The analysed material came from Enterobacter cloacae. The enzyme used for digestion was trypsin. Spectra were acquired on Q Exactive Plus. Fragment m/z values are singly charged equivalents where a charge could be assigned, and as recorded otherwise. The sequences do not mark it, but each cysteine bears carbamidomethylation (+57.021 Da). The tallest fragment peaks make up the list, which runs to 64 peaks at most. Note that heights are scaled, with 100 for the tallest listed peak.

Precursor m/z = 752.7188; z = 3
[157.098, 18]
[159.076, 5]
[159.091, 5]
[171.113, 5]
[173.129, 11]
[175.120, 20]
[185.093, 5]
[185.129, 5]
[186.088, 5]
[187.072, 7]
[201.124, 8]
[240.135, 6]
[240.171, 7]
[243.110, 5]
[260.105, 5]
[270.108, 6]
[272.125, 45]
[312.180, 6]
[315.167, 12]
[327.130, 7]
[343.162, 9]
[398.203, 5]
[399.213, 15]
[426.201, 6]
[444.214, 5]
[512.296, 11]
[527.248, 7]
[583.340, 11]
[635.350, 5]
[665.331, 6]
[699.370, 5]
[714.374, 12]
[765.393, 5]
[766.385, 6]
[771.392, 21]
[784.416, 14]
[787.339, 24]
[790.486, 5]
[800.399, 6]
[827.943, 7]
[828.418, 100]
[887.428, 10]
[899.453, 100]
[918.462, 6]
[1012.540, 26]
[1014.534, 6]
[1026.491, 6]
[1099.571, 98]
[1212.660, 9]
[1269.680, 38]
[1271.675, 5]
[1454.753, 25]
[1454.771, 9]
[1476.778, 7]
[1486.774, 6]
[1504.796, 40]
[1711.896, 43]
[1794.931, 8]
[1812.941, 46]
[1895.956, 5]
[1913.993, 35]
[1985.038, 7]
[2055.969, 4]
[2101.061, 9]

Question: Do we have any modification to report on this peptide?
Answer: None.

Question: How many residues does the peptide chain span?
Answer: 24 residues in total.

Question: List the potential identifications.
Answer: GVDATTGSLGQGISIAGGMALSHR (99%)

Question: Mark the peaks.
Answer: [(899.45, "y9"), (828.42, "y8"), (1099.57, "y11"), (1812.94, "y19"), (272.13, "b3"), (1711.90, "y18"), (1269.68, "y13"), (1913.99, "y20"), (1012.54, "y10"), (1454.75, "y15"), (771.39, "y7"), (175.12, "y1"), (157.10, "b2"), (399.21, "y3"), (784.42, "y16²⁺"), (315.17, "a4"), (714.37, "y6"), (173.13, "int SL-CO"), (583.34, "y5"), (512.30, "y4"), (343.16, "b4"), (1212.66, "y12"), (1794.93, "y19-H2O"), (201.12, "int SL"), (527.25, "b6-H2O"), (827.94, "y17²⁺"), (1985.04, "y21"), (187.07, "int DA"), (312.18, "y2"), (1026.49, "b12-H2O"), (426.20, "b5-H2O"), (699.37, "y14²⁺"), (444.21, "b5"), (635.35, "y13²⁺"), (159.08, "int TG"), (185.13, "int IA"), (186.09, "int GQ"), (171.11, "int LG"), (243.11, "int GQG"), (260.11, "int GMA")]

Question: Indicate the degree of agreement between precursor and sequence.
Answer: Against the calculated m/z of 752.7182, the error is +0.8 ppm.